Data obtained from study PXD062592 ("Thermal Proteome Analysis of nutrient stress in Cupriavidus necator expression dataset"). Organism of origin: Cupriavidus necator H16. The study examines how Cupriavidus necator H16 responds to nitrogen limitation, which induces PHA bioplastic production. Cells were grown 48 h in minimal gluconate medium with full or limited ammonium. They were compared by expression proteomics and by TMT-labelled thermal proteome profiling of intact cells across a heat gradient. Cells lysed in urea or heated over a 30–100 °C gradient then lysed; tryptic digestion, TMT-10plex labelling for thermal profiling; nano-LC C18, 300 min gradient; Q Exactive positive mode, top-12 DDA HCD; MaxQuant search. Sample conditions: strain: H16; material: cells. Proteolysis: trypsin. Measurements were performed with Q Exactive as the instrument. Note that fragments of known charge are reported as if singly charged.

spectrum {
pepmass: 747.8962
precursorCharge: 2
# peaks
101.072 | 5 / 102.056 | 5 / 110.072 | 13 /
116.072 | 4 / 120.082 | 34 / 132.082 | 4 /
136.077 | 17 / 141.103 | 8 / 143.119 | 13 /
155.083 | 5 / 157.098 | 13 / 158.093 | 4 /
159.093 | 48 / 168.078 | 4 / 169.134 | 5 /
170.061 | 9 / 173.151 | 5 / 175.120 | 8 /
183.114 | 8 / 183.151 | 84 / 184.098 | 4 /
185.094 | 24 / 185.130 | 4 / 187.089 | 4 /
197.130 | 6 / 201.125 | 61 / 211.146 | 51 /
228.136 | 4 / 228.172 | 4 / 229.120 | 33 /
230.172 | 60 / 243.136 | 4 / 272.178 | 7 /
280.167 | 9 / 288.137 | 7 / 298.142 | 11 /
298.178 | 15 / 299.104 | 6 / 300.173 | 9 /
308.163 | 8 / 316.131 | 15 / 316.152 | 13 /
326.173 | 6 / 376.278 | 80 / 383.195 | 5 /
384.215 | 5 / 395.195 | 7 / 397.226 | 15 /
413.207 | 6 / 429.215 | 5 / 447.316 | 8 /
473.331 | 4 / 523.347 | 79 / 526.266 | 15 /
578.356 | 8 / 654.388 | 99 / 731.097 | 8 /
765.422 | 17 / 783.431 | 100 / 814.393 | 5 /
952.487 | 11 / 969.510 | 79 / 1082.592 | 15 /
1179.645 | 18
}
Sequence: DLSPLWEMFK(tmt)
How sure: confident
Runners-up: n/a
Modified residues: a TMT 6/10/11-plex tag on K10; Precursor mass error: -0.9 ppm; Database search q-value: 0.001; Stretches of unproven order: D1-L2
Ion assignments: 376.278 = y_1, 523.347 = y_2, 654.388 = y_3, 783.431 = y_4, 969.510 = y_5, 1082.592 = y_6, 1179.645 = y_7, 229.120 = b_2, 316.152 = b_3, 413.207 = b_4, 765.422 = y_4-H2O, 952.487 = y_5-NH3, 298.142 = b_3-H2O, 395.195 = b_4-H2O, 201.125 = a_2, 157.098 = internal-SP-CO, 183.151 = internal-PL-CO, 185.094 = internal-SP, 211.146 = internal-PL, 272.178 = internal-LW-CO, 280.167 = internal-LSP-H2O, 288.137 = internal-WE-CO, 298.178 = internal-LSP, 300.173 = internal-LW, 316.131 = internal-WE, 397.226 = internal-PLW, 429.215 = internal-LWE, 526.266 = internal-PLWE, 102.056 = immonium E, 120.082 = immonium F, 159.093 = immonium W, 230.172 = tag ion